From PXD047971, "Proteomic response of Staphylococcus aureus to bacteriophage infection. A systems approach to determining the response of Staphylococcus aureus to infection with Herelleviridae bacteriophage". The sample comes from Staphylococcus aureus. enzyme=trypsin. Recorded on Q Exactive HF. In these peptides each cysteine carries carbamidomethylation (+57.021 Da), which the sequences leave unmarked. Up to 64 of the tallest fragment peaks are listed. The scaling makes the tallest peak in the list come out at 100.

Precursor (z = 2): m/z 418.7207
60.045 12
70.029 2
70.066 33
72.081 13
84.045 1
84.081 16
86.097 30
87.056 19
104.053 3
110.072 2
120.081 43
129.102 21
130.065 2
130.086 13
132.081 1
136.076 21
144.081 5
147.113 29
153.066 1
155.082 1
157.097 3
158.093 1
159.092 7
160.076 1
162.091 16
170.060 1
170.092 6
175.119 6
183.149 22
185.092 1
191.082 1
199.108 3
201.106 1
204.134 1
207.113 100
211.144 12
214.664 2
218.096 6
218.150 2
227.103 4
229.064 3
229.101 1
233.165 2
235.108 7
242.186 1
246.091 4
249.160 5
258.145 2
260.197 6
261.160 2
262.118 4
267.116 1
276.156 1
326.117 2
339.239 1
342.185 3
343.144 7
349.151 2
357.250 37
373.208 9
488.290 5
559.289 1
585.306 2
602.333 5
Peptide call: SFNMPIK [99%]
PTMs: none
Chemical formula: C38H61N9O10S
Bond coverage: 5 of 6
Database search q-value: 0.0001
Organism: Staphylococcus aureus
Precursor neutral mass: 835.427 Da
Order not fixed by the main ion series: S1-F2
Peak identities:
a1 60.045
P immonium 70.066
K-NH3 immonium 84.081
L/I immonium 86.097
N immonium 87.056
M immonium 104.053
F immonium 120.081
y1-H2O 129.102
y1-NH3 130.086
y1 147.113
int(PI-CO) 183.149
int(MP-CO) 201.106
a2 207.113
int(PI) 211.144
int(NM-CO) 218.096
int(MP) 229.101
b2 235.108
y2-H2O 242.186
int(NM) 246.091
y2 260.197
int(FN) 262.118
y3-H2O 339.239
int(MPI) 342.185
int(NMP) 343.144
b3 349.151
y3 357.250
y4 488.290
y5-NH3 585.306
y5 602.333